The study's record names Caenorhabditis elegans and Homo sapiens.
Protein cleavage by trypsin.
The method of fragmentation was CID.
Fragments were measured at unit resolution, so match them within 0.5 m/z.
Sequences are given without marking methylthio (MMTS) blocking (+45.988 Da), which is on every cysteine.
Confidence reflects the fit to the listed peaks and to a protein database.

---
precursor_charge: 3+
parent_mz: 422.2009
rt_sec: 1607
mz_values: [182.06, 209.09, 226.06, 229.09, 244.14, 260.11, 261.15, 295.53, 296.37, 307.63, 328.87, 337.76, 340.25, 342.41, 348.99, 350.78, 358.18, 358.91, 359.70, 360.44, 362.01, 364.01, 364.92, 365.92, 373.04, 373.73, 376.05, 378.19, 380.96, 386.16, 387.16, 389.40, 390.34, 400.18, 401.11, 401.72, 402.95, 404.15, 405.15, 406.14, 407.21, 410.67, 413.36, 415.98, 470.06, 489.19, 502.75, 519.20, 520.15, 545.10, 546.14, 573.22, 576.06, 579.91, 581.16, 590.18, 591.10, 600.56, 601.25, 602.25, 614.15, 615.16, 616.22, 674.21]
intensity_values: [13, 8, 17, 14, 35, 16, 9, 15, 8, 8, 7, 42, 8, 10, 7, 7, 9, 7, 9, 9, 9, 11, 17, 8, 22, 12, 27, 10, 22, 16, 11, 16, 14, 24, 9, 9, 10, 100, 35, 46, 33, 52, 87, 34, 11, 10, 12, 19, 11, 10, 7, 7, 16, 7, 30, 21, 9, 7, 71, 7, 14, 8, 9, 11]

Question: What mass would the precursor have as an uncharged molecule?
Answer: Neutral mass: 1263.581 Da; formula: (m/z − 1.00728) × 3.

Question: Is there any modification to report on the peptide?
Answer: Yes, it has oxidation on M1.

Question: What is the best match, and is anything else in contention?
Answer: M(+15.99)LEERANEEK - 95%

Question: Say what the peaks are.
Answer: y5 (590.18), y5²⁺ (295.53), y8²⁺ (502.75), y5-NH3 (573.22), y6²⁺ or b6²⁺ (373.73), y4 or b4 (519.20), y5 M+1 (591.10)

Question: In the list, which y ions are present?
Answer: y5 and y8.

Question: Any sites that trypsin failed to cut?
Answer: Missed after R5; count 1.

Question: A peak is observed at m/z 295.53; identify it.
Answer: The ion at m/z 295.53 is y5²⁺, corresponding to the last 5 residues (ANEEK), charge 2+.